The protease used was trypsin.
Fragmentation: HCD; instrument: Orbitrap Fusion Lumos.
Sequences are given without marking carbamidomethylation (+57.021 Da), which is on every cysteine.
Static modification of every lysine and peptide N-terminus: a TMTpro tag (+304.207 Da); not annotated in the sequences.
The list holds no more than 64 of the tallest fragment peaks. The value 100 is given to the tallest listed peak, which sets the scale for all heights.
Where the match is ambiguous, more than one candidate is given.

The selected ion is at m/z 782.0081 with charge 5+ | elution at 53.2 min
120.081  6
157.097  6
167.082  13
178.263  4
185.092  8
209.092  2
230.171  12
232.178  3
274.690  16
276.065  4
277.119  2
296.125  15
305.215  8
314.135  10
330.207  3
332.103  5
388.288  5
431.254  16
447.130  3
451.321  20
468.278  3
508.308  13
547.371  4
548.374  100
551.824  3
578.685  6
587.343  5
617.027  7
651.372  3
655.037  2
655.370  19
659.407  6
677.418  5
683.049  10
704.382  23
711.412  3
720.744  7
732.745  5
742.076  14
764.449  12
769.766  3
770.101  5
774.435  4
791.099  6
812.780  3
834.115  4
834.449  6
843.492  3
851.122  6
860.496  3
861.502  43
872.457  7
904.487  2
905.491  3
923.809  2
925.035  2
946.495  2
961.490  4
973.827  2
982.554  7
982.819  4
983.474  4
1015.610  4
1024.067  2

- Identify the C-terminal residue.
  K, lysine.

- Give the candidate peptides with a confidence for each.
  YKDSAQKDDM[Oxidation]IFEDCGNVPSEPK
Posterior probability: 99%

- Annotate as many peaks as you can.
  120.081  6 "immonium F"
157.097  6 "int. PS-CO"
167.082  13 "int. PS-H2O"
178.263  4 "?"
185.092  8 "int. PS"
209.092  2 "?"
230.171  12 "?"
232.178  3 "?"
274.690  16 "y(2)^2+"
276.065  4 "int. DC"
277.119  2 "int. FE"
296.125  15 "int. PSE-H2O"
305.215  8 "cleaved tag"
314.135  10 "int. PSE"
330.207  3 "y(3)-H2O^2+"
332.103  5 "int. CGN"
388.288  5 "?"
431.254  16 "y(5)^2+"
447.130  3 "int. DCGN"
451.321  20 "y(1)"
468.278  3 "b(1)"
508.308  13 "b(3)^2+"
547.371  4 "?"
548.374  100 "y(2)"
551.824  3 "b(4)^2+"
578.685  6 "b(7)^3+"
587.343  5 "b(5)^2+"
617.027  7 "b(8)^3+"
651.372  3 "b(6)^2+"
655.037  2 "?"
655.370  19 "b(9)^3+"
659.407  6 "y(3)-H2O"
677.418  5 "y(3)"
683.049  10 "?"
704.382  23 "b(10)^3+"
711.412  3 "?"
720.744  7 "?"
732.745  5 "?"
742.076  14 "b(11)^3+"
764.449  12 "y(4)"
769.766  3 "?"
770.101  5 "?"
774.435  4 "?"
791.099  6 "b(12)^3+"
812.780  3 "?"
834.115  4 "b(13)^3+"
834.449  6 "b(13)^3+ isotope"
843.492  3 "y(5)-H2O"
851.122  6 "?"
860.496  3 "?"
861.502  43 "y(5)"
872.457  7 "b(14)^3+"
904.487  2 "?"
905.491  3 "?"
923.809  2 "?"
925.035  2 "b(8)^2+"
946.495  2 "?"
961.490  4 "?"
973.827  2 "?"
982.554  7 "b(9)^2+"
982.819  4 "b(17)^3+"
983.474  4 "?"
1015.610  4 "b(3)"
1024.067  2 "?"

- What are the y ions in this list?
  y1, y2, y3, y4 and y5.

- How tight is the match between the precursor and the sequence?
  The error is +1.8 ppm, given a calculated m/z of 782.0067.